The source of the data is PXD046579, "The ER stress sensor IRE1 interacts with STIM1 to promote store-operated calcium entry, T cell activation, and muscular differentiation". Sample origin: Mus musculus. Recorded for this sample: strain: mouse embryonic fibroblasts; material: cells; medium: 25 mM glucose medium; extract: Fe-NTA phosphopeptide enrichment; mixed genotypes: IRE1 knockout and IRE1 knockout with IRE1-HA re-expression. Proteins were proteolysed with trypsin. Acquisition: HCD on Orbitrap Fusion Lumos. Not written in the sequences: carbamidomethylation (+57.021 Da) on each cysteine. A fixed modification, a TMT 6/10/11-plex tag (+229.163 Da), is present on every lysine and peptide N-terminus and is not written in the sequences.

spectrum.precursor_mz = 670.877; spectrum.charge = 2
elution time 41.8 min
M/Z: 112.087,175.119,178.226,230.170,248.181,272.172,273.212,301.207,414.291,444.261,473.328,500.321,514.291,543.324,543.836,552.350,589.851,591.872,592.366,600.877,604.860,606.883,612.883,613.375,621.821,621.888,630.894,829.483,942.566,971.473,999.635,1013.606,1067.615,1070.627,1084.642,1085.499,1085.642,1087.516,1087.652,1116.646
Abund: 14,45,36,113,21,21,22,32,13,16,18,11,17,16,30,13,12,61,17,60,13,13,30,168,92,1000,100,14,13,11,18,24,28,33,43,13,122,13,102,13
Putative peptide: AIKNNS[+79.9663]R (firm)
Modifications: phosphorylation on S6
Theoretical neutral mass: 1339.7379 Da
Share of listed intensity explained: 53%
Bond coverage: 4 of 6
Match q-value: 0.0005
Protein match: Pre-mRNA-splicing factor CWC25 homolog (Cwc25, Q9DBF7)
Protein positions: 249-255
Protein's organism: Mus musculus
Peak labels:
  112.087 imm R-NH3
  175.119 y1
  230.170 intact tag
  273.212 a1
  301.207 b1
  414.291 b2
  500.321 b5^2
  621.888 p-H3PO4^2
  829.483 y5-H3PO4
  942.566 y6-H3PO4
  999.635 b5